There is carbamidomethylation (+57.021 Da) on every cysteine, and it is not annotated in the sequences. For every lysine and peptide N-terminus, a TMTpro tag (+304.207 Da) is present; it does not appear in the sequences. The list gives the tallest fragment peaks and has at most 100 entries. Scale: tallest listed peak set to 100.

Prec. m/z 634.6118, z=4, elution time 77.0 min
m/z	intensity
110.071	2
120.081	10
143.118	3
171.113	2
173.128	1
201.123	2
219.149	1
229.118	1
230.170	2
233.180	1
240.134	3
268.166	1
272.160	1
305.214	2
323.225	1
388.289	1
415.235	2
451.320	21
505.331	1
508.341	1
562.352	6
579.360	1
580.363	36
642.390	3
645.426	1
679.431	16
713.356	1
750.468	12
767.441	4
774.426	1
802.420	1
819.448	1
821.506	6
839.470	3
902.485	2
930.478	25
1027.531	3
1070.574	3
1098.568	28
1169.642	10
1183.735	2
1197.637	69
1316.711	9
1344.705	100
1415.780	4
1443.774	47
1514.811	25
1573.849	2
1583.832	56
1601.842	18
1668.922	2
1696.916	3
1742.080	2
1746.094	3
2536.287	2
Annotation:
110.071,immonium H
120.081,immonium F
143.118,AV-CO internal
171.113,AV internal
173.128,SL-CO internal
201.123,SL internal
229.118,VE internal
268.166,PAV internal
272.160,ASL internal
305.214,tag ion
415.235,PAVF internal
451.320,y1
505.331,b2
562.352,y2-H2O
580.363,y2
642.390,b3
679.431,y3
750.468,y4
774.426,a4
802.420,b4
821.506,y5
902.485,a5
930.478,b5
1027.531,b6
1070.574,a7
1098.568,b7
1169.642,a8
1197.637,b8
1316.711,a9
1344.705,b9
1415.780,a10
1443.774,b10
1514.811,b11
1573.849,a12
1583.832,b12-H2O
1601.842,b12
1696.916,b13-H2O
Top hit: TVHCQPAVFVASLAAVEK
Conf.: firm
Mass error: +0.2 ppm
Share of listed intensity explained: 94%
Cleavages seen: 16 of 17
From protein: Malonyl-CoA-acyl carrier protein transacylase (Mcat, D3ZPF2)
Position in protein: 114-131
Taxon: Rattus norvegicus
Observed mass: 2534.418 Da
Residues whose order the peaks leave open: T1-V2

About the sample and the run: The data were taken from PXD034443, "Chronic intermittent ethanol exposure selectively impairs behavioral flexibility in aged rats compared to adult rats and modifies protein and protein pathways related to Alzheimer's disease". Material from Rattus norvegicus was analysed. Sample conditions: material: hippocampus; time: aged (70 weeks old at start); tmt mix: ethanol gavage and water gavage rats; fraction: 13. Cleaved with trypsin. Instrument = Q Exactive HF.